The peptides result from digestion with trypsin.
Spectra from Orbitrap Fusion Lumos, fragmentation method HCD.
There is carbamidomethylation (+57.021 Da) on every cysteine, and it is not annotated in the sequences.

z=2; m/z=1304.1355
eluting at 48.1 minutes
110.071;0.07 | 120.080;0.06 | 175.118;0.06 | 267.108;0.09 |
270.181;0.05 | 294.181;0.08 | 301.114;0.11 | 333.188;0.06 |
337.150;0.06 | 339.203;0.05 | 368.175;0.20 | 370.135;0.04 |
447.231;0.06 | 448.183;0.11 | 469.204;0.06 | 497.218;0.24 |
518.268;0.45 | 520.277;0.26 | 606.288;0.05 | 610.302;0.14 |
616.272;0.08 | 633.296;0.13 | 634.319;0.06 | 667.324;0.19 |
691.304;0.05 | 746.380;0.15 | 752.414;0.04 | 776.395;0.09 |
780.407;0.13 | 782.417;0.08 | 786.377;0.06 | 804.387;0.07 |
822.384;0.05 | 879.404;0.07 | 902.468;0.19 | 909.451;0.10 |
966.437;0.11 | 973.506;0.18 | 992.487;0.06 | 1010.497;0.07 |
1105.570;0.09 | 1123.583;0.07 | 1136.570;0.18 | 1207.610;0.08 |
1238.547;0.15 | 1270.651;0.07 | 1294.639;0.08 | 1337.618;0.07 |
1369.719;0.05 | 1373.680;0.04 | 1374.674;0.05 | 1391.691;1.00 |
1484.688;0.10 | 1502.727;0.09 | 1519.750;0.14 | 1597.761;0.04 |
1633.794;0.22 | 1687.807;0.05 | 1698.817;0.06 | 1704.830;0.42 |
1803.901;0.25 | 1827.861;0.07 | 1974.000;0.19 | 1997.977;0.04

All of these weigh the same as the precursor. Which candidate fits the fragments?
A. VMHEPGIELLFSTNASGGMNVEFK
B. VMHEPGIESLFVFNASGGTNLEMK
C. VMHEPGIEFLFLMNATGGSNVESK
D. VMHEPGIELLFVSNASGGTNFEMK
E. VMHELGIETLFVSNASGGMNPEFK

Candidate E. b and y ions with a match: 3 for A, 4 for B, 2 for C, 2 for D and 23 for E.

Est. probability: 99%
Peak identities:
imm. H	110.071
imm. F	120.080
y2	294.181
b3	368.175
b4	497.218
y4	520.277
b5	610.302
y5	634.319
b6	667.324
a7	752.414
b7	780.407
y7	822.384
y8	879.404
b8	909.451
y9	966.437
b9-H2O	992.487
b9	1010.497
b10-H2O	1105.570
b10	1123.583
y12	1238.547
b11	1270.651
y13	1337.618
b12	1369.719
y14	1484.688
y15	1597.761
y16	1698.817
y17	1827.861
y19	1997.977